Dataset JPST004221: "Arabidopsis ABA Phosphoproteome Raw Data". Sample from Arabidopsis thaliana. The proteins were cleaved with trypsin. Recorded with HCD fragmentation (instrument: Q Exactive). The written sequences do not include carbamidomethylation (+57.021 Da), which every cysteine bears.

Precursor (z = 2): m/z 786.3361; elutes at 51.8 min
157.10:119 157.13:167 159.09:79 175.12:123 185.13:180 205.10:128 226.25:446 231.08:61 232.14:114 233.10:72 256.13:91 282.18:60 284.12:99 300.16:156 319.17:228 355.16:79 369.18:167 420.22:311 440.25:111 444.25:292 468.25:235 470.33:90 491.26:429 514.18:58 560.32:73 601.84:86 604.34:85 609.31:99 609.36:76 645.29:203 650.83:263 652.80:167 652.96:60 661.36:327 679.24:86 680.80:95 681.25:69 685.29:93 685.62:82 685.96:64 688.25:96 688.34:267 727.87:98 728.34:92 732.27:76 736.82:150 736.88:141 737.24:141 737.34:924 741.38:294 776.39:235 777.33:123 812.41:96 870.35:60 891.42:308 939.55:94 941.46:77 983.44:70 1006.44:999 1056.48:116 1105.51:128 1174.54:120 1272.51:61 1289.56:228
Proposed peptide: LADS(ph)VDDDGLATSGR (secure, 99%)
Modifications: phosphorylation on S4; Molecular formula: C59H99N18O30P; Precursor mass error: +4.1 ppm; Share of listed intensity explained: 57%; Bonds covered: 13 of 14; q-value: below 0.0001; Order not shown by the fragments: L1-A2
Fragment ions: a2 = 157.13; y1 = 175.12; b2 = 185.13; y2 = 232.14; b3 = 300.16; y3 = 319.17; b4-H3PO4 = 369.18; y4 = 420.22; b5-H3PO4 = 468.25; y5 = 491.26; y6 = 604.34; y13-H3PO4(2+) = 645.29; y7 = 661.36; y14-H3PO4(2+) = 680.80; b6 = 681.25; parent-H3PO4(2+) = 737.34; y8 = 776.39; parent-H2O(2+) = 777.33; b9-H3PO4 = 870.35; y9 = 891.42; b10-H3PO4 = 983.44; y10 = 1006.44; y11 = 1105.51; y12-H3PO4 = 1174.54; y12 = 1272.51; y13-H3PO4 = 1289.56